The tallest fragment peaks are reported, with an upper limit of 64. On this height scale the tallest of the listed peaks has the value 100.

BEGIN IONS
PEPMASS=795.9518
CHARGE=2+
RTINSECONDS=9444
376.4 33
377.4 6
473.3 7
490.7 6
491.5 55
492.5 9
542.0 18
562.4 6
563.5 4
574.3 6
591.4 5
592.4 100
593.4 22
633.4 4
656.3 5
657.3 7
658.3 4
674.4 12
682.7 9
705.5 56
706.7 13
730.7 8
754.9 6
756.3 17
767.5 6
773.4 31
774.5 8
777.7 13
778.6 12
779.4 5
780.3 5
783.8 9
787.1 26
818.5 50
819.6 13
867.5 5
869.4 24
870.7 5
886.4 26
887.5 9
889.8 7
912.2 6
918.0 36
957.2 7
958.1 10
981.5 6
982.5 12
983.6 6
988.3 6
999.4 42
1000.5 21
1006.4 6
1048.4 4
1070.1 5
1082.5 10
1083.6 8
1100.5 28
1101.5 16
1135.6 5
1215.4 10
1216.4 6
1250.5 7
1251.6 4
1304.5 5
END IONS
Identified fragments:
- y(1), 376.4
- y(1)+i, 377.4
- y(2)-H2O, 473.3
- y(2), 491.5
- y(2)+i, 492.5
- y(3)-H2O, 574.3
- y(3), 592.4
- y(3)+i, 593.4
- b(6)-H2O, 656.3
- b(6)-NH3, 657.3
- b(6), 674.4
- y(10)²⁺, 682.7
- y(4), 705.5
- y(4)+i, 706.7
- b(7)-NH3, 756.3
- b(7), 773.4
- b(7)+i, 774.5
- prec-H2O²⁺, 787.1
- y(5), 818.5
- y(5)+i, 819.6
- b(8)-NH3, 869.4
- b(8), 886.4
- b(8)+i, 887.5
- y(6), 918.0
- b(9)-H2O, 981.5
- b(9)-NH3, 982.5
- b(9)-NH3+i, 983.6
- b(9), 999.4
- b(9)+i, 1000.5
- b(10)-H2O, 1082.5
- b(10), 1100.5
- b(10)+i, 1101.5
- y(8), 1135.6
- b(11), 1215.4
- b(11)+i, 1216.4
First choice: NLLDSMVLITDK(tmt)
Conf.: firm
Formula: C67[13C]4H124N15[15N]O22S | Calculated monoisotopic mass: 1589.8901 Da | Precursor error: -0.7 ppm | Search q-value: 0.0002 | Protein match: Glypican-1 (Gpc1, Q9QZF2) | Location: 291-302

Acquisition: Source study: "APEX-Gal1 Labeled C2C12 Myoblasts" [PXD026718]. The sample analysed here came from Mus musculus. Sample conditions: strain: C2C12; material: myoblast cells; treatment: APEX-galectin-1 proximity labeling; extract: streptavidin enrichment of biotinylated proteins. The proteins had been digested by trypsin. Instrument: Orbitrap Fusion; fragmentation: CID. Fragment m/z values are accurate only to about 0.5.